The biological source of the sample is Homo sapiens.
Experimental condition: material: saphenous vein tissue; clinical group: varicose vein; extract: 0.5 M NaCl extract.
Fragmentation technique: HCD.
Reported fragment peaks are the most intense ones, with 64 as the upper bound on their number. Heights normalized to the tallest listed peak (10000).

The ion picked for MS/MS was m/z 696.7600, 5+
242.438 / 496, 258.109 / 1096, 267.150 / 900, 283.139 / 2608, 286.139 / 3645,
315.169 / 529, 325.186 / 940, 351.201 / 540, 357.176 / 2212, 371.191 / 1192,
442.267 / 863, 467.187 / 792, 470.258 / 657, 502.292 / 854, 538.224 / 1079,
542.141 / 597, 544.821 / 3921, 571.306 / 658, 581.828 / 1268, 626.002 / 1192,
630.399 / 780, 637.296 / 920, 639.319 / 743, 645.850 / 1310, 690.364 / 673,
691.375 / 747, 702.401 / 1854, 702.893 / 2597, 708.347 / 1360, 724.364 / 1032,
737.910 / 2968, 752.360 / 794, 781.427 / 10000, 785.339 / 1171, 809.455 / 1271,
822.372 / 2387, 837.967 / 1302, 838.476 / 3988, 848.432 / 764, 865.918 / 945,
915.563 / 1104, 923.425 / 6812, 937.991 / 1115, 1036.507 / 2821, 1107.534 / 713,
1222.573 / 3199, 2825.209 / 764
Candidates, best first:
* VADALTNAVAHVDDMPNALSALSDLHAHKLRVD	fairly confident
Modified residues: none | Elemental formula: C149H243N45O49S | Mass error: +0.3 ppm | Protein match: Hemoglobin subunit alpha (HBA1, P69905) | Organism: Homo sapiens | Neutral mass: 3478.764 Da | Residues the ladder does not order: V1-D3, N7-D13, D14-A18, S23-D24, L25-H26, A27-H28, L30-D33
Annotation: 258.109 = int(ADA) | 283.139 = int(PNA) | 286.139 = b3 | 357.176 = b4 | 371.191 = int(ADAL) | 442.267 = a5 | 467.187 = int(HVDD) | 470.258 = b5 | 502.292 = y4 | 544.821 = y9²⁺ | 571.306 = b6 | 630.399 = y5 | 639.319 = b13²⁺ | 645.850 = y11²⁺ | 702.401 = y12²⁺ | 737.910 = y13²⁺ | 781.427 = y14²⁺ | 837.967 = y15²⁺ | 838.476 = y7